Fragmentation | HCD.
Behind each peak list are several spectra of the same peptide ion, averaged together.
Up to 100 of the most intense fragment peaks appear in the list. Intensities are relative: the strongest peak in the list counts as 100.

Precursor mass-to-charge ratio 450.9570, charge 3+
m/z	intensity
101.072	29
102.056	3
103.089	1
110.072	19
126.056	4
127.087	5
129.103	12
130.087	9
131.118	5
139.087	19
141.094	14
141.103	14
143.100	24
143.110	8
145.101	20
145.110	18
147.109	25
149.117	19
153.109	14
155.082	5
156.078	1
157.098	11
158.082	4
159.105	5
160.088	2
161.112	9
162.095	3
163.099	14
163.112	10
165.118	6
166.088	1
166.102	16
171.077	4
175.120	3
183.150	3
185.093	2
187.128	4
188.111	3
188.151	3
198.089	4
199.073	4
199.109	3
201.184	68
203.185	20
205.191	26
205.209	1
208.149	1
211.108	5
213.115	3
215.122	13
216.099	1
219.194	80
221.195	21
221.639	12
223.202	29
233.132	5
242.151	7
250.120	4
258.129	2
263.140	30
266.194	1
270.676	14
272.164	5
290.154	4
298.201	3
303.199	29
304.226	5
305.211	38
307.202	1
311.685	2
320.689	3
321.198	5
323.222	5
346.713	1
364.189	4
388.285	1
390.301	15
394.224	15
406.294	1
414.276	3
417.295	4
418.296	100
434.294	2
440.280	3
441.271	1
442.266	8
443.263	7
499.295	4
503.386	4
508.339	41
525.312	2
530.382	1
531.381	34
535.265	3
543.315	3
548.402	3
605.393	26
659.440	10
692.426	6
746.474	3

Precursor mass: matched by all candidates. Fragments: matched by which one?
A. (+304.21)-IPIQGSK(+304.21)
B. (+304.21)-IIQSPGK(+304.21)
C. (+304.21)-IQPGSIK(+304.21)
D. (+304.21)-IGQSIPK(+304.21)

(+304.21)-IIQSPGK(+304.21), labeled B. Matched b and y ions by option: 2 for A, 9 for B, 1 for C and 1 for D.

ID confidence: 98%
Fragment ions: Q immonium 101.072, y(3)^2 303.199, cleaved tag 305.211, y(4)^2 346.713, a(1) 390.301, b(1) 418.296, y(1)-NH3 434.294, a(2) 503.386, y(2) 508.339, b(2) 531.381, y(3) 605.393, b(3) 659.440, y(4) 692.426, b(4) 746.474